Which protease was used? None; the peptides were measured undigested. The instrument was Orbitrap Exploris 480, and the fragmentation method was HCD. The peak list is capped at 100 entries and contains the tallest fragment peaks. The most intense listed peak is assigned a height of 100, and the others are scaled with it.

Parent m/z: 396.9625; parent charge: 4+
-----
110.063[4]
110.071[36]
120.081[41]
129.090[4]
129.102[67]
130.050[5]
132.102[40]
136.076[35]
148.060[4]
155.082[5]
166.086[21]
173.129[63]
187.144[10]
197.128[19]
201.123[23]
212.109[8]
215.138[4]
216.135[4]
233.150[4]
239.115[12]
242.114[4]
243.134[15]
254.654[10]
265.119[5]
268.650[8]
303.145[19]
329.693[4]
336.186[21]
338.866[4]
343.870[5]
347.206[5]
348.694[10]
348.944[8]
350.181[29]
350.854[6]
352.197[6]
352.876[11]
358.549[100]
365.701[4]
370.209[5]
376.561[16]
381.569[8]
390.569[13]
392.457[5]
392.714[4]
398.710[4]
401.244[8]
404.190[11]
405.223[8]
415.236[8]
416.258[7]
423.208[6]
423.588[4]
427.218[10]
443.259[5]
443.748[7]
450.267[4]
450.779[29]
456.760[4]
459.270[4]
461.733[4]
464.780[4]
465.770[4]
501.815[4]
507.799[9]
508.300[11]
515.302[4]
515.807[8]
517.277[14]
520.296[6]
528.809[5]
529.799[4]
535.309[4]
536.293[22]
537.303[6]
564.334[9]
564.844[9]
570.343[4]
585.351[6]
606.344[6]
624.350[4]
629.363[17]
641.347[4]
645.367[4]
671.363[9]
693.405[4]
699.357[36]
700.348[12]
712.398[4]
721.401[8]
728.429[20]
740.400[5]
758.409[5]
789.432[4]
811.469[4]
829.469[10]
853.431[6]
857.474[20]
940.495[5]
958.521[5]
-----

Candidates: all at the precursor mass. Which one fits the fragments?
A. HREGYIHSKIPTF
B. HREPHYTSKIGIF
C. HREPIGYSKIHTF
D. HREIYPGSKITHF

It's D: HREIYPGSKITHF.

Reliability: very strong
Labelled peaks: 110.071 is imm H | 120.081 is imm F | 136.076 is imm Y | 166.086 is y1 | 212.109 is b3^2 | 242.114 is internal-PGS | 268.650 is b4^2 | 303.145 is y2 | 350.181 is b5^2 | 352.197 is internal-ITH | 370.209 is internal-PGSK | 392.457 is prec-18^4 | 398.710 is b6^2 | 404.190 is y3 | 423.208 is b3 | 427.218 is b7^2 | 443.748 is y8^2 | 461.733 is b8-18^2 | 508.300 is a4 | 517.277 is y4 | 536.293 is b4 | 645.367 is y5 | 671.363 is a5 | 699.357 is b5 | 789.432 is y7 | 853.431 is b7